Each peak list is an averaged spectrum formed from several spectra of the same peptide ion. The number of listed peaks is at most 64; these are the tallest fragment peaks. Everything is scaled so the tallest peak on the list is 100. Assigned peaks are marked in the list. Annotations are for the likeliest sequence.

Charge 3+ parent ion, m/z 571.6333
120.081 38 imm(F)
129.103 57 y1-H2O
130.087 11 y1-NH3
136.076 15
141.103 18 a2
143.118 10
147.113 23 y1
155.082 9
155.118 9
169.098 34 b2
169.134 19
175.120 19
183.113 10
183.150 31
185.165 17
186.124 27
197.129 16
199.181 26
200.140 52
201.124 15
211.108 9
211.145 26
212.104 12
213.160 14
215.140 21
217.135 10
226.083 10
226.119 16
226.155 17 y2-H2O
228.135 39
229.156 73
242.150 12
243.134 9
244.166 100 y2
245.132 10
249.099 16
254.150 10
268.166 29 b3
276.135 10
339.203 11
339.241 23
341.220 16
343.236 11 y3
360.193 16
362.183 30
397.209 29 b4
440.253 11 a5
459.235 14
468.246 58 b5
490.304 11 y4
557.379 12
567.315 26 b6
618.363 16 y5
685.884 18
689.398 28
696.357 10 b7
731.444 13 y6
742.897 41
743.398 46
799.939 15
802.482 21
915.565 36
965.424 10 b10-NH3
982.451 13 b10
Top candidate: PAVEAVENGDIQFVPK (0.99)
Mods: none
Calculated mass: 1711.8781 Da
Intensity explained: 37%
Bond coverage: 12 of 15
From protein: Valine--tRNA ligase (valS, P07118)
Protein positions: 392-407
Residues the ladder does not order: P1-A2, N8-D10

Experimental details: Material from Escherichia coli was analysed. Ion dissociation was performed by HCD.